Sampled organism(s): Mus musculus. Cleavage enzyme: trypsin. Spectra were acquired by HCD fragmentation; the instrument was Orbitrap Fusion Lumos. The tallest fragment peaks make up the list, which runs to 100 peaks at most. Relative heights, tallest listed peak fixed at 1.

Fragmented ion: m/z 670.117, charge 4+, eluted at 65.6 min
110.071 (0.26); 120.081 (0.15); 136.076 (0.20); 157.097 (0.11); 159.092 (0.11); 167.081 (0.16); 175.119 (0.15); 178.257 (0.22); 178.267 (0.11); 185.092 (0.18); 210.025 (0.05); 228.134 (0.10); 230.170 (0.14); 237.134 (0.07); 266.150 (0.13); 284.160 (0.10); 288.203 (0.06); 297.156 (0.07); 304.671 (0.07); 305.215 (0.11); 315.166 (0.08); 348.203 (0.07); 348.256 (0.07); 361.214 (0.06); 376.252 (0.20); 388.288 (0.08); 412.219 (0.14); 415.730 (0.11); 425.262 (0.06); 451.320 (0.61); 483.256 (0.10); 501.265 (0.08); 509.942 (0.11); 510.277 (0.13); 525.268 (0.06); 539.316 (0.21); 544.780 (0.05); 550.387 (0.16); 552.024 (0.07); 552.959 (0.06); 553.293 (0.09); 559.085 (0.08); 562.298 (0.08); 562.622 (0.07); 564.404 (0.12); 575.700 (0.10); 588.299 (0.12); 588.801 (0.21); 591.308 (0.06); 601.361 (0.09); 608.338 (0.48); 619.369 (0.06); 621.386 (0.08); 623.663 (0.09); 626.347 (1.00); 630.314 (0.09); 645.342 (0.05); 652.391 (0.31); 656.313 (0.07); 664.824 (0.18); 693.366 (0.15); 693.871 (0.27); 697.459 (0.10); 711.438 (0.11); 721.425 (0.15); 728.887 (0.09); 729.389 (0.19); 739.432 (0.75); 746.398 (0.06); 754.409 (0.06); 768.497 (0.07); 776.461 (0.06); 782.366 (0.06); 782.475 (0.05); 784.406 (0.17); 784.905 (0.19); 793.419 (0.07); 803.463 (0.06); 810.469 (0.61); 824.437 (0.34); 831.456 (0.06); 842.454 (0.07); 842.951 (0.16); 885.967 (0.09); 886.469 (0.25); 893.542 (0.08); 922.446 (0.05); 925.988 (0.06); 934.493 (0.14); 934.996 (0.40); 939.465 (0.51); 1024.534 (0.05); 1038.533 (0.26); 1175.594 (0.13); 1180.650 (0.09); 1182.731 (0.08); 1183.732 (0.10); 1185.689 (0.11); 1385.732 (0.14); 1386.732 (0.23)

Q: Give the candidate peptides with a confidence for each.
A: [+304.2071]-AYSLAPSVQAPLHVN[+0.9840]GDGGIHIR [99%]

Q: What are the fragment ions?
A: b3 at 626.35, b4 at 739.43, b5 at 810.47, y9 at 939.47, b3-H2O at 608.34, y8 at 824.44, y6 at 652.39, imm. H at 110.07, y10 at 1038.53, y13 13C at 1386.73, b2 at 539.32, imm. Y at 136.08, b1 at 376.25, y15-NH3++ 13C at 784.91, PS internal at 185.09, y15-NH3++ at 784.41, PS-H2O internal at 167.08, b4-H2O at 721.43, y13++ at 693.37, y1 at 175.12, y18++ at 934.49, y13 at 1385.73, PSVQ internal at 412.22, PSV-H2O internal at 266.15, y11 at 1175.59, y11++ at 588.30, a4 at 711.44, whole tag at 305.22, PS-CO internal at 157.10, PSVQA internal at 483.26, PSV internal at 284.16, VQ internal at 228.13, y17++ at 885.97, y14++ at 728.89, PLHVN[+0.9840] internal at 562.30, SVQ internal at 315.17, QAP internal at 297.16, y16++ at 842.45, PLH internal at 348.20, a1 at 348.26, HV internal at 237.13, y18-NH3++ at 925.99, y2 at 288.20, y3 at 425.26, y9-NH3 at 922.45, a5 at 782.48